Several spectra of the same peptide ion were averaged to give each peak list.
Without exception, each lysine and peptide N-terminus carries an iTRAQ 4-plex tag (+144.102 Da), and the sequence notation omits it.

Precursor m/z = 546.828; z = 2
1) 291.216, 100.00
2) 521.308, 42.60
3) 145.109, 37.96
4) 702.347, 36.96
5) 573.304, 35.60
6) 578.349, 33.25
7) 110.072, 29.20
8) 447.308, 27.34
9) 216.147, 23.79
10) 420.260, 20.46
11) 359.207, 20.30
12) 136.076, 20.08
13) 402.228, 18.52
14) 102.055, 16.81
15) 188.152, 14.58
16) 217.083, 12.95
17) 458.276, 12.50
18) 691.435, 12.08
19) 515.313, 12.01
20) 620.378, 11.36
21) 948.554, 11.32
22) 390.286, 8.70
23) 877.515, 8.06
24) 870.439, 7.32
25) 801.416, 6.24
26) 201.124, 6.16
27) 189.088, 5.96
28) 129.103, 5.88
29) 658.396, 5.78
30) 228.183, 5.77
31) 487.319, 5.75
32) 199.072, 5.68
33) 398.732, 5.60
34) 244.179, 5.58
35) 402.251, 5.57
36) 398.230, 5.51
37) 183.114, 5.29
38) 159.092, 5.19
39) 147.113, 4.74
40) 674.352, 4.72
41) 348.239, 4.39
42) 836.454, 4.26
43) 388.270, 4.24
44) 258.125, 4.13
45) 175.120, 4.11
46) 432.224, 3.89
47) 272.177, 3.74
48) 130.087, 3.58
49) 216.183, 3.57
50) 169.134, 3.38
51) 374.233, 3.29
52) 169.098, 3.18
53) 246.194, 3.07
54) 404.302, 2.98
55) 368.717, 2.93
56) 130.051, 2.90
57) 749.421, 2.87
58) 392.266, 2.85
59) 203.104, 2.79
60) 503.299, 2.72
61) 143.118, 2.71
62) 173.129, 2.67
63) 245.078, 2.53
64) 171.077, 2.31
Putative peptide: AWIMGVK (almost certain, 99%)
Modifications: only the fixed ones; Chemical formula: C46[13C]6H85N11[15N]2O10S; Theoretical neutral mass: 1091.6405 Da; Explained intensity: 42%; Cleavages seen: 6 of 6; Residues whose order the peaks leave open: none
Peak assignments: y1 291.22 | cleaved tag 145.11 | y4 578.35 | y3 447.31 | b1 216.15 | b2 402.23 | a1 188.15 | y5 691.44 | b3 515.31 | y2 390.29 | y6 877.52 | a3 487.32 | W immonium 159.09 | a2 374.23

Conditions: Sample from Plasmodium falciparum. For these spectra the fragmentation method was HCD.